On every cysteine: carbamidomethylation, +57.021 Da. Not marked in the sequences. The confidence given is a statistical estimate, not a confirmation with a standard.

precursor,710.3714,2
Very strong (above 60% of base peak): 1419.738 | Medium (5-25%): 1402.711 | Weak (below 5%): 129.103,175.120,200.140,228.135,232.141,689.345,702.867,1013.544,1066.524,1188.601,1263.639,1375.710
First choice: RLGVEQQFTEGR, probability 0.90
Modified residues: none
Elemental formula: C60H98N20O20
Monoisotopic mass: 1418.7266 Da
Error: +1.1 ppm
Explained intensity: 84%
Observed mass: 1418.728 Da
Order not shown by the fragments: L2-E10
Annotation: 175.120: y1 | 232.141: y2 | 1188.601: b10 | 1263.639: y11 | 1419.738: prec

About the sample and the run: Sample species: Enterobacter cloacae. Conditions of this sample: strain: ATCC 23355; material: cell lysate; extract: streptavidin enrichment of click-labelled proteins. The sample was digested using trypsin. Tandem mass spectra were obtained on Q Exactive Plus. The software merged each recognised isotope cluster into one peak at charge 1.